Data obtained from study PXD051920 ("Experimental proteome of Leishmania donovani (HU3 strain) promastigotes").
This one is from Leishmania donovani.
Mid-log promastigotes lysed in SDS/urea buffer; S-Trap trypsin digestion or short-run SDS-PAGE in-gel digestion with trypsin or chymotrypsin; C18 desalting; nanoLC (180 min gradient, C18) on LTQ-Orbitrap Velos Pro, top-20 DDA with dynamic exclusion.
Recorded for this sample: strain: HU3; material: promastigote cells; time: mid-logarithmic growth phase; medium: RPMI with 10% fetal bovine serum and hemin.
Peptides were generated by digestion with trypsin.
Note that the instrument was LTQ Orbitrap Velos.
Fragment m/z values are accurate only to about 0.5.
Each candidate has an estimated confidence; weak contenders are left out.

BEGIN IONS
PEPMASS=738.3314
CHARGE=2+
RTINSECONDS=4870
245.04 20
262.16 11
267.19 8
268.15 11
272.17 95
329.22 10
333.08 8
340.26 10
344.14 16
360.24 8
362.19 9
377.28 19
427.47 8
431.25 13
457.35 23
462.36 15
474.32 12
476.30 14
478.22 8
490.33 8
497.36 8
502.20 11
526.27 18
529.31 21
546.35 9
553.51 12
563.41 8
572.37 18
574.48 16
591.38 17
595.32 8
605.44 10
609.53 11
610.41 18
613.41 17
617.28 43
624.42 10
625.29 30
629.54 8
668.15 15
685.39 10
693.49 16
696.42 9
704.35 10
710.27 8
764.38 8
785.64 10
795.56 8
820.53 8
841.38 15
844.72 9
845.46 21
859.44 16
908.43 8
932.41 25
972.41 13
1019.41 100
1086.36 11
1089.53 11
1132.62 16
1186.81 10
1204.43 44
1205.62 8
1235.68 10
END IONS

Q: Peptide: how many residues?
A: Length: 13 residues.

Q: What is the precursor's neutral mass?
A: It comes to 1474.648 Da, via (m/z − 1.00728) × 2.

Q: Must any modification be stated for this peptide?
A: No reportable modification.

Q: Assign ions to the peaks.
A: y9 (1019.41); y2 (272.17); b11 (1204.43); y5 (617.28); y8 (932.41); b4 (457.35); y7 (845.46); b5-H2O (526.27); b8 (859.44); b3 (344.14); y10 (1132.62); b8-H2O (841.38); y4 (502.20); b10 (1089.53); b11 M+1 (1205.62)

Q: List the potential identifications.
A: VDELSSDIDDDPR
Confidence: 0.99

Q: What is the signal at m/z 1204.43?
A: m/z 1204.43 = b11; the first 11 residues (VDELSSDIDDD), charge 1+.

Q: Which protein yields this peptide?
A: aspartate carbamoyltransferase (CGC21_25090, A0A504XR61), residues 680 to 692 (not unique: other genes encoding it, 1).

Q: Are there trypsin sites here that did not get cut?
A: No site was missed.